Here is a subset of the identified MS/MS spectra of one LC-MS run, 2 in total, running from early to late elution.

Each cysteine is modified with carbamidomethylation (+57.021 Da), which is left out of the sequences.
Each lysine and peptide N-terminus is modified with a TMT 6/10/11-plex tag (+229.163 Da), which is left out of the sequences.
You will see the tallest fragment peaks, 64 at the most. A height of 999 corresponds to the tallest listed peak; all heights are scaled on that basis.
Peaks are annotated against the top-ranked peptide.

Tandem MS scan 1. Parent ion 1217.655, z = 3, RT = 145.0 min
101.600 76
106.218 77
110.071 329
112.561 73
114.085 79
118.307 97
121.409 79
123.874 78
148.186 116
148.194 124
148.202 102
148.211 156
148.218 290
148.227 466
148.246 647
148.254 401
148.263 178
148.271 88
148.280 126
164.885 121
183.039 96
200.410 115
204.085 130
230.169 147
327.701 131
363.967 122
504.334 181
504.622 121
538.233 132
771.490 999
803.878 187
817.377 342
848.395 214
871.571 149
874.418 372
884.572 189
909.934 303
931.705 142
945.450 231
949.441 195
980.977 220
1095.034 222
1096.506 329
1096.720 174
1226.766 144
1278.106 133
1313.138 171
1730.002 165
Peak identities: y2+ 504.334, y5+ 771.490, y6+ 884.572, y8+ 1096.720, b6+ 848.395, b7+ 949.441, b8+ 1096.506, b13++ 817.377, immonium H 110.071, intact tag 230.169
Top hit: SQSSNDTFPTAMHIAAAVEVHEVLLPGLQK at M+2 [strong, 90%]
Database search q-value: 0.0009
Stretches of unproven order: S1-D6, P9-H13, I14-E22, V23-L24, P26-L28, Q29-K30

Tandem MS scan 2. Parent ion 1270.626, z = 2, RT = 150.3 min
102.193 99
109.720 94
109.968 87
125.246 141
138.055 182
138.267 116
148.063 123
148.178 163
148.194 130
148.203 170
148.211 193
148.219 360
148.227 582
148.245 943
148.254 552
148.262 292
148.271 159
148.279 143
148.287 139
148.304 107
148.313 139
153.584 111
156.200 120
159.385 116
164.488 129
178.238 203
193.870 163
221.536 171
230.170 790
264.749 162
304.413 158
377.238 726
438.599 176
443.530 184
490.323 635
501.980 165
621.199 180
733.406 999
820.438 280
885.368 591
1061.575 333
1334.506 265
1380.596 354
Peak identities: y6+ 885.368, y11+ 1380.596, b1+ 377.238, b2+ 490.323, b4+ 733.406, b5+ 820.438, b8+ 1061.575, intact tag 230.170
Top hit: FLQN[Deamidated]SLGAVPSPVDCYLCNR [strong, 85%]; FLQ[Deamidated]NSLGAVPSPVDCYLCNR [very weak, 5%]
The site of the modification is ambiguous.
Stretches of unproven order: Q3-N4, L6-A8, P10-D14, C15-R20

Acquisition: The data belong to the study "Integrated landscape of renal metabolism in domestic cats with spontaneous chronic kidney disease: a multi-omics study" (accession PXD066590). Source organism: Felis catus. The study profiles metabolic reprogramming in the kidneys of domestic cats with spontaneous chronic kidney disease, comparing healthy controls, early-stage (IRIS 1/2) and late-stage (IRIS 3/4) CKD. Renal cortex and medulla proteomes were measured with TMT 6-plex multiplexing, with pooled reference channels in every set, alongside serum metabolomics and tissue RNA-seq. Sample details: material: kidney cortex. Digest: trypsin. Instrument = Orbitrap Fusion Lumos.